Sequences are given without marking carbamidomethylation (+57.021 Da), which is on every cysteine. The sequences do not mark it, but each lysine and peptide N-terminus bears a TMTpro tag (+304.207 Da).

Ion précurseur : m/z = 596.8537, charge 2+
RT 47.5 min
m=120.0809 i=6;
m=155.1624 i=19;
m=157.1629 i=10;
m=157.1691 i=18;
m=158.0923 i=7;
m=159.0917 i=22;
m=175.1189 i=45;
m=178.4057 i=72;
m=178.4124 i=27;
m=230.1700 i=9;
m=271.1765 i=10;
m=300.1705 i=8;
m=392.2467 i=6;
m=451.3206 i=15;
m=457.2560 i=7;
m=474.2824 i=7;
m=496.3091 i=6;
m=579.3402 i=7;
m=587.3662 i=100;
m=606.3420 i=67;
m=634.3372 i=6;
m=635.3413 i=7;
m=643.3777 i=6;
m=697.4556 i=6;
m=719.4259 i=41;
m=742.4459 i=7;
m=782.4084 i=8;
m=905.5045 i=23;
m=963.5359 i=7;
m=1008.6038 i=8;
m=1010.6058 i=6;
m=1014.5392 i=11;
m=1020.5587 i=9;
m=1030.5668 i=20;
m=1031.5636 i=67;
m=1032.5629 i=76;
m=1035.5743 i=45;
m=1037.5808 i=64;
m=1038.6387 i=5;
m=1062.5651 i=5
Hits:
1) SVDIWLR, 99%
Modified residues: only the fixed ones
Bonds covered: 5 of 6
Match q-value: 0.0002
Taxon: Homo sapiens
Fragment annotation:
y1-NH3	158.0923
imm. W	159.0917
y1	175.1189
y2-NH3	271.1765
b1	392.2467
y3-NH3	457.2560
y3	474.2824
y4	587.3662
b3	606.3420
b4	719.4259
b5	905.5045

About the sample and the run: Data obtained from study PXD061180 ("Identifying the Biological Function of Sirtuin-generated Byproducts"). Organism of origin: Homo sapiens. Sample details: strain: HCT116; material: cell lysate; extract: soluble fraction after 48-58 °C heat gradient; multiplexed treatments: water control, O-acetyl-ADP-ribose, ADP-ribose, nicotinamide, NAD, AMP (1 mM each). Enzyme used for proteolysis: trypsin. MS2 spectra: HCD, acquired on Orbitrap Fusion Lumos.